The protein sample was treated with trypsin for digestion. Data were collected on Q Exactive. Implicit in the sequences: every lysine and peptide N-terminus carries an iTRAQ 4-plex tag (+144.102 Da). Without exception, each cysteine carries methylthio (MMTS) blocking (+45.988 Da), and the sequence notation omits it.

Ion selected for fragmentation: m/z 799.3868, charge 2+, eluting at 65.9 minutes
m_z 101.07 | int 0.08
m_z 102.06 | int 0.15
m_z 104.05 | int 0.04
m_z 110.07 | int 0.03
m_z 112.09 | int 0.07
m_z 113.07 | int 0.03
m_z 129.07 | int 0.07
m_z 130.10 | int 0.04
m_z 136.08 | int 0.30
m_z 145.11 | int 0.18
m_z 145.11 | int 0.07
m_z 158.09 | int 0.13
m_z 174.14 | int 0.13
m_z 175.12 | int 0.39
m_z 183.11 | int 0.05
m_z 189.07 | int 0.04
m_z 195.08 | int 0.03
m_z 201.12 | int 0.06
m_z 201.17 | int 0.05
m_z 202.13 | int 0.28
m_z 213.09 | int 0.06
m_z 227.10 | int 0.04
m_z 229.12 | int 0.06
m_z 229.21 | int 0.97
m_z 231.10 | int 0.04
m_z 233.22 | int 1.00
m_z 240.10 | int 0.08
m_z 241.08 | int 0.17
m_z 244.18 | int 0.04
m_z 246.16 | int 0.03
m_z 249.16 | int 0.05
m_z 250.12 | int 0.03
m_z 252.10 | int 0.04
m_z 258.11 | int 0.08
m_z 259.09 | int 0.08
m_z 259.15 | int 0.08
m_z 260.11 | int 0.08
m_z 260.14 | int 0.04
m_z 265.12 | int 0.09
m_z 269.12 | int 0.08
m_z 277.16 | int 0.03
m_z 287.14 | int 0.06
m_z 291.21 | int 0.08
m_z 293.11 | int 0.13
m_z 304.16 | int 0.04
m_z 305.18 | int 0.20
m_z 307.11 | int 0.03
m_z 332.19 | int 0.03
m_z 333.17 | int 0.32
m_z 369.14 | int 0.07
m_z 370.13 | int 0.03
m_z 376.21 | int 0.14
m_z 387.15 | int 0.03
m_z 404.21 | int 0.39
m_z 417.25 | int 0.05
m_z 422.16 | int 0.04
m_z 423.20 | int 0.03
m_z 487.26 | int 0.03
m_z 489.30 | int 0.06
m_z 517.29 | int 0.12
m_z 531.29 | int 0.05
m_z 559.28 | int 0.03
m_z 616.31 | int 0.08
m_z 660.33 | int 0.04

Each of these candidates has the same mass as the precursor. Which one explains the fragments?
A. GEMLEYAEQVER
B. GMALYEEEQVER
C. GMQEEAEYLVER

B; GMALYEEEQVER. b and y ions that find a matching peak: 5 for A, 8 for B and 4 for C.

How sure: almost certain, 99%
Matched peaks: 404.21 b3 | 175.12 y1 | 333.17 b2 | 136.08 immonium Y | 202.13 b1 | 305.18 a2 | 145.11 whole tag | 102.06 immonium E | 376.21 a3 | 174.14 a1 | 158.09 y1-NH3 | 517.29 b4 | 101.07 immonium Q | 112.09 immonium R-NH3 | 369.14 int. EEQ-H2O | 287.14 y2-NH3 | 489.30 a4 | 531.29 y4 | 422.16 int. YEE | 304.16 y2 | 104.05 immonium M | 660.33 y5 | 387.15 int. EEQ